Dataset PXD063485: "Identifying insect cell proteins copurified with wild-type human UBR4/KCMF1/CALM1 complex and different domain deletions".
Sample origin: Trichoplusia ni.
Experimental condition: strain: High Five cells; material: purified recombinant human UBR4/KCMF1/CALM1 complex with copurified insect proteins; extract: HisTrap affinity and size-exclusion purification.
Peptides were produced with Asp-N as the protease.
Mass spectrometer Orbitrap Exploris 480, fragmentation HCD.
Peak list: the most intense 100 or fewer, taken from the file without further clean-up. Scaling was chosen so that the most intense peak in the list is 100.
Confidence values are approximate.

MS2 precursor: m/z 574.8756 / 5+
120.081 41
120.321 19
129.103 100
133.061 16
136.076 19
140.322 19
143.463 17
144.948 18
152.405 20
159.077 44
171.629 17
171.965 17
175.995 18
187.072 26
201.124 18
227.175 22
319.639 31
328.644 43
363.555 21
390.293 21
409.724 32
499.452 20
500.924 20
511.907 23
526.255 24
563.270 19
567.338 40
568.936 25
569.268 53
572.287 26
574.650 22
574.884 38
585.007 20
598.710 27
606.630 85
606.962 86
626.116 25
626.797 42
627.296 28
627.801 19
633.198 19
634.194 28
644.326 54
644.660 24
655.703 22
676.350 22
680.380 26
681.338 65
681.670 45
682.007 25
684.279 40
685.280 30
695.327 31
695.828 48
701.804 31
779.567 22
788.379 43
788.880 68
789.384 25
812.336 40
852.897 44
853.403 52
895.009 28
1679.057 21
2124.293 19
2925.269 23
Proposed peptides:
#1 DASHC[Carbamidomethyl]IQQILESVHHC[Carbamidomethyl]HHNGVVHR - probable, 90%
Precursor mass error: +1.9 ppm
Intensity explained: 44%
Backbone bonds with an ion: 11 of 23
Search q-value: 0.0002
Precursor neutral mass: 2869.342 Da
Peak identities: {"606.962": "y15³⁺ 13C", "606.630": "y15³⁺", "788.880": "y13²⁺ 13C", "644.326": "y16³⁺", "853.403": "y14²⁺ 13C", "695.828": "y11²⁺ 13C", "852.897": "y14²⁺", "159.077": "a2", "788.379": "y13²⁺", "626.797": "y10²⁺", "567.338": "y5", "684.279": "b6", "812.336": "b7", "409.724": "y7²⁺", "695.327": "y11²⁺", "685.280": "b6 13C", "627.296": "y10²⁺ 13C", "187.072": "b2", "789.384": "y13²⁺ 13C2", "568.936": "y14³⁺", "644.660": "y16³⁺ 13C", "627.801": "y10²⁺ 13C2"}